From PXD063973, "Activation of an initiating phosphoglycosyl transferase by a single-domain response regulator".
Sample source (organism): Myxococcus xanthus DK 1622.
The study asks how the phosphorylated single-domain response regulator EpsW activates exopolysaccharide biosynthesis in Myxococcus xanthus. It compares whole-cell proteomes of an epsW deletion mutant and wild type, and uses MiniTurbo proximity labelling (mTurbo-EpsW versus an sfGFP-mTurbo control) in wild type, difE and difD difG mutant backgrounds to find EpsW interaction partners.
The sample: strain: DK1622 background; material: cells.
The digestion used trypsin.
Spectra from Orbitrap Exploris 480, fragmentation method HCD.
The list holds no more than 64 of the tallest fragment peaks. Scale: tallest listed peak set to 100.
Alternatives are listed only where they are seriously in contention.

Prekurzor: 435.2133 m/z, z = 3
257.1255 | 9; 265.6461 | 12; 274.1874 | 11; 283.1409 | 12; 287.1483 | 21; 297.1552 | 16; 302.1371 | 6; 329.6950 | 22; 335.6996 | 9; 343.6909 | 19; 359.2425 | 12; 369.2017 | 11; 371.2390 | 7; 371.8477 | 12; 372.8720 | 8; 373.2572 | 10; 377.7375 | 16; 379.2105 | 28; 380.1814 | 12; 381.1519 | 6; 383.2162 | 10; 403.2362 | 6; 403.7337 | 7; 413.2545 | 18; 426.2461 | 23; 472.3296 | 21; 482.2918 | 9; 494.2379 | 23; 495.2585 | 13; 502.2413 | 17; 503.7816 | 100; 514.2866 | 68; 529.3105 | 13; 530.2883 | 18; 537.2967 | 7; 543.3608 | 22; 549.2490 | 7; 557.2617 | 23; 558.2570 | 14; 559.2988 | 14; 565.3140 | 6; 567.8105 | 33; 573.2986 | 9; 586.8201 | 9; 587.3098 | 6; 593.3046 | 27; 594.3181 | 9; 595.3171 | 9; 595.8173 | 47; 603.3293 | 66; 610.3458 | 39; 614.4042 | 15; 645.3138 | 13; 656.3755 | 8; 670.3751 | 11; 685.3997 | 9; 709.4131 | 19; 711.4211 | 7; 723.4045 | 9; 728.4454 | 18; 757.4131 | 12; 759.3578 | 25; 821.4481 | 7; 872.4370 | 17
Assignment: ATQMLNDFHAR
Confidence: 90%
Elemental formula: C55H86N18O17S | Theoretical neutral mass: 1302.6139 Da | Matched intensity: 14% | Bond coverage: 6 of 10 | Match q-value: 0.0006
Ions assigned:
m/z 383.2162: y3 +HAR
m/z 530.2883: y4 +F
m/z 265.6461: y4^2+
m/z 645.3138: y5 +D
m/z 759.3578: y6 +N
m/z 380.1814: y6^2+
m/z 872.4370: y7 +L
m/z 502.2413: y8^2+ +M
m/z 557.2617: y9-H2O^2+
m/z 283.1409: b3-H2O